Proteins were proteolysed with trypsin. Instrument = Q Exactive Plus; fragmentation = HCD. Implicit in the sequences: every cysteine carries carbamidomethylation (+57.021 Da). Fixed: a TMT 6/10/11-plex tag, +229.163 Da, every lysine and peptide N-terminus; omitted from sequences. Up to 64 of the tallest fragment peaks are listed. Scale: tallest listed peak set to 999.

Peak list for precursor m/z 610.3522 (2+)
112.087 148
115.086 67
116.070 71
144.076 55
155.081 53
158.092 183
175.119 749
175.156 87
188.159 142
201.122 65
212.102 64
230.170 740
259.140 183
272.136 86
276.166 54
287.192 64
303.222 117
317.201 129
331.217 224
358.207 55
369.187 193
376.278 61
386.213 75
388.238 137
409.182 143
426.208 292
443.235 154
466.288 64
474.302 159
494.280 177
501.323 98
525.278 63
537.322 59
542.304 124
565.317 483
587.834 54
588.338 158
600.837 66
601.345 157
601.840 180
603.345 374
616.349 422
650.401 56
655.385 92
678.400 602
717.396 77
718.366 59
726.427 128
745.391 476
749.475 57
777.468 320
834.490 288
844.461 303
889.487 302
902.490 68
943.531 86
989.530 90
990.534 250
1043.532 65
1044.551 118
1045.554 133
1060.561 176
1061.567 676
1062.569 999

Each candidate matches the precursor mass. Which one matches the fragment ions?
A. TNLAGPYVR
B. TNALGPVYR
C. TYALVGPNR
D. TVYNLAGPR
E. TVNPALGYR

Candidate C, TYALVGPNR. For the b and y ions, the match counts are 3 for A, 3 for B, 13 for C, 3 for D and 3 for E.

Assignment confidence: near certain
Assignments: 112.087 [immonium R-NH3], 155.081 [internal GP], 158.092 [y1-NH3], 175.119 [y1], 212.102 [internal PN], 230.170 [cleaved tag], 272.136 [y2-NH3], 303.222 [a1], 331.217 [b1], 369.187 [y3-NH3], 386.213 [y3], 426.208 [y4-NH3], 443.235 [y4], 466.288 [a2], 494.280 [b2], 525.278 [y5-NH3], 537.322 [a3], 542.304 [y5], 565.317 [b3], 601.345 [parent-H2O(2+)], 601.840 [parent-NH3(2+)], 650.401 [a4], 655.385 [y6], 678.400 [b4], 726.427 [y7], 749.475 [a5], 777.468 [b5], 834.490 [b6], 889.487 [y8]